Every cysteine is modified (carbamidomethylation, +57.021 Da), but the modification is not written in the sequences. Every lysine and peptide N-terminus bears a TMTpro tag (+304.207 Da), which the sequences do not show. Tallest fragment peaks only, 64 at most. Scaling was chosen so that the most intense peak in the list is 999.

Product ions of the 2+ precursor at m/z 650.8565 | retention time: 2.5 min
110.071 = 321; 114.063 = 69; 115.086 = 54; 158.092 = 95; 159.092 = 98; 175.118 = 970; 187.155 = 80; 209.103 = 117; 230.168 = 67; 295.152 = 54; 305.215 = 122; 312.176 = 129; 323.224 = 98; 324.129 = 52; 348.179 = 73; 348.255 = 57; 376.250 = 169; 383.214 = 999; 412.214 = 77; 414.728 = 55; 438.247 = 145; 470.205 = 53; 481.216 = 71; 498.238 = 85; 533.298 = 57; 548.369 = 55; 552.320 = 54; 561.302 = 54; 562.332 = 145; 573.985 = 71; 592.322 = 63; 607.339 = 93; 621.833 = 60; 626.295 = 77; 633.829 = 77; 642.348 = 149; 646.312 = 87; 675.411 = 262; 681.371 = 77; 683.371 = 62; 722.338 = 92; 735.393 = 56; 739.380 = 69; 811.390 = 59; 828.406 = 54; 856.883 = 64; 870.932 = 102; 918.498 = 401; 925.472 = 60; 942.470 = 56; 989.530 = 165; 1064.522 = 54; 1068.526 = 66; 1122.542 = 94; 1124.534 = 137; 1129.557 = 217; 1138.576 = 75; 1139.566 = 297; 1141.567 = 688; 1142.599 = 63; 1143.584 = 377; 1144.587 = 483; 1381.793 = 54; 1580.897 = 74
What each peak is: imm H at 110.071; y1-NH3 at 158.092; imm W at 159.092; y1 at 175.118; int AH at 209.103; y2-NH3 at 295.152; intact tag at 305.215; y2 at 312.176; int DAH at 324.129; a1 at 348.255; b1 at 376.250; y3 at 383.214; y4-NH3 at 481.216; y4 at 498.238; b2 at 562.332; y5 at 626.295; p-NH3^2+ at 642.348; b3 at 675.411; y6 at 739.380; b5 at 918.498; b6 at 989.530
Rank 1: AWLQDAHR, very high, 99%
Formula: C52[13C]7H90N16[15N]2O15
Explained intensity: 49%
Source protein: Spectrin beta chain, erythrocytic (SPTB, P11277)
Residues: 757-764
Protein's organism: Homo sapiens

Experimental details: The material is from Homo sapiens. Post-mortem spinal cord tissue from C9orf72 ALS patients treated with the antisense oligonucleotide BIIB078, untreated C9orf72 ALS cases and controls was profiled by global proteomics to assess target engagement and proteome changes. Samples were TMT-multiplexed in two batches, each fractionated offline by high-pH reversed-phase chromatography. Proteolysis: trypsin. Fragmentation: HCD; instrument: Orbitrap Astral.